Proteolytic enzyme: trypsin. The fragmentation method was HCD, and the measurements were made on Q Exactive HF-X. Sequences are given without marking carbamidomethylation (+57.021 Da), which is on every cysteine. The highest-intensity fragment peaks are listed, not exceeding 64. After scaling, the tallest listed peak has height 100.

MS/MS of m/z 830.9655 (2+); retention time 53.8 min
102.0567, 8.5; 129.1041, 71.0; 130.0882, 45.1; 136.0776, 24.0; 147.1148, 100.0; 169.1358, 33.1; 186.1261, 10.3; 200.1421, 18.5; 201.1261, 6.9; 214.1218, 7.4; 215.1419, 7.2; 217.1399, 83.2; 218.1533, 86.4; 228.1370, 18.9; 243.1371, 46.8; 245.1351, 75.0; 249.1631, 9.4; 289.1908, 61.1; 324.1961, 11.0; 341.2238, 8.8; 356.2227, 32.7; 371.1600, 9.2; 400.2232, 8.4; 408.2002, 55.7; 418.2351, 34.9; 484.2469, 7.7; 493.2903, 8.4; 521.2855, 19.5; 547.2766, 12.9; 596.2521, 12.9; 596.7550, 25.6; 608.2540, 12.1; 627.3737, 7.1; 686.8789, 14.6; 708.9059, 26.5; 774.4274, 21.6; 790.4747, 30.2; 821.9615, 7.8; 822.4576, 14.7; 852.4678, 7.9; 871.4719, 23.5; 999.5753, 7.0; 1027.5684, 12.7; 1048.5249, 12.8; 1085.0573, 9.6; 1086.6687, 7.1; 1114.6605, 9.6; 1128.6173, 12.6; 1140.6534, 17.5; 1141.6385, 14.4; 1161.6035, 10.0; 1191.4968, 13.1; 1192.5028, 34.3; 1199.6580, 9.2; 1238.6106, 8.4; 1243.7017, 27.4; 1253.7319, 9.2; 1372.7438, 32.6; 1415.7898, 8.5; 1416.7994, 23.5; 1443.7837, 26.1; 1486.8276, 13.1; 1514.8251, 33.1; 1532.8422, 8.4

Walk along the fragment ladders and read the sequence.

The neutral mass calculated from the precursor m/z 830.9655 and charge 2+ is 1659.916 Da.

The y ladder begins at 19.018 (water plus a proton) and is read from the C-terminus:
y1 147.1148: +128.0970 = K
y2 218.1533: +71.0385 = A
y3 289.1908: +71.0375 = A
y4 418.2351: +129.0443 = E
y5 547.2766: +129.0415 = E
y? 871.4719: +324.1953 = residues left unassigned
y? 1027.5684: +156.0965 = R
y? 1140.6534: +113.0850 = L/I
y? 1253.7319: +113.0785 = L/I
y? 1416.7994: +163.0675 = Y
From the end of the y ladder to the whole peptide (MH+): 244.12 = possibly F + P, or L/I + M (order not shown)

b series, N-terminal residue first, counted from a proton (1.007):
b2 245.1351: +244.1278 = possibly F + P, or L/I + M (order not shown)
b3 408.2002: +163.0651 = Y
b4 521.2855: +113.0853 = L/I
b6 790.4747: +269.1892 = possibly L/I + R (order not shown)
b? 1114.6605: +324.1858 = residues left unassigned
b? 1243.7017: +129.0412 = E
b? 1372.7438: +129.0421 = E
b? 1443.7837: +71.0399 = A
b? 1514.8251: +71.0414 = A
MH+ minus water minus the last b ion: 128.09 = K

So far the sequence reads [244.1278 Da]YLLR[324.1858 Da]EEAAK, with masses in place of the unread parts. I and L are not distinguished.

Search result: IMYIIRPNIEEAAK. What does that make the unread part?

Gap 244.1278 -> IM (244.125)
Gap 324.1858 -> PNI (324.180)
Its calculated mass is 1659.902 Da, and the precursor gives 1659.916.

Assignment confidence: 99%
Assignments:
m/z 102.0567: imm E
m/z 129.1041: y1-18
m/z 130.0882: y1-17
m/z 136.0776: imm Y
m/z 147.1148: y1
m/z 200.1421: y2-18
m/z 201.1261: y2-17
m/z 215.1419: internal-IE-28
m/z 217.1399: a2
m/z 218.1533: y2
m/z 228.1370: internal-NI
m/z 243.1371: internal-IE
m/z 245.1351: b2
m/z 289.1908: y3
m/z 400.2232: y4-18
m/z 408.2002: b3
m/z 418.2351: y4
m/z 493.2903: a4
m/z 521.2855: b4
m/z 547.2766: y5
m/z 627.3737: y11(2+)
m/z 686.8789: b11(2+)
m/z 708.9059: y12(2+)
m/z 774.4274: y13(2+)
m/z 790.4747: b6
m/z 821.9615: precursor-18(2+)
m/z 822.4576: precursor-17(2+)
m/z 871.4719: y8
m/z 1027.5684: y9
m/z 1086.6687: a9
m/z 1114.6605: b9
m/z 1140.6534: y10
m/z 1243.7017: b10
m/z 1253.7319: y11
m/z 1372.7438: b11
m/z 1415.7898: a12
m/z 1416.7994: y12
m/z 1443.7837: b12
m/z 1486.8276: a13
m/z 1514.8251: b13